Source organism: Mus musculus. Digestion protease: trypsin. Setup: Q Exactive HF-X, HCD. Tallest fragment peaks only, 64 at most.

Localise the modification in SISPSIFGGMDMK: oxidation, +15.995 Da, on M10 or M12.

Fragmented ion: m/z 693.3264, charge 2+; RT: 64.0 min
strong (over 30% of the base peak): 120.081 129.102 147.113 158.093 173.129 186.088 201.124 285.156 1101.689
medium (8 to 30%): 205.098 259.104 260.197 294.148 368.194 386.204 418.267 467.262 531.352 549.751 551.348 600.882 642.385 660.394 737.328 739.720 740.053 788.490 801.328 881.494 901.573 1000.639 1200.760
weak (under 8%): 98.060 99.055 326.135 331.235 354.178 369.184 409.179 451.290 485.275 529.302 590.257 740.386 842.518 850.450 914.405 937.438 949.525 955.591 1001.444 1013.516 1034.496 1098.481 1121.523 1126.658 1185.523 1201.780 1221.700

Judged by y2 at 294.148 and y3 at 409.179, the fit is to M12 and not to M10. M12 bears the modification, and the peptide is SISPSIFGGMDM[Oxidation]K.

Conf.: firm
Fragment assignments: 120.081 is Imm-F; 129.102 is y1-H2O; 147.113 is y1; 173.129 is a2; 201.124 is b2; 294.148 is y2; 409.179 is y3; 549.751 is y10^2+; 590.257 is y6-CH4SO; 737.328 is y7-CH4SO; 801.328 is y7; 914.405 is y8; 1001.444 is y9; 1034.496 is y10-CH4SO; 1185.523 is y11
Another precursor seems to contribute: NAVTVLKELSAIK (2+, m/z 693.42): 186.088 is b2; 260.197 is y2; 285.156 is b3; 331.235 is y3; 386.204 is b4; 418.267 is y4; 485.275 is b5; 531.352 is y5; 660.394 is y6; 788.490 is y7; 901.573 is y8; 1000.639 is y9; 1101.689 is y10; 1200.760 is y11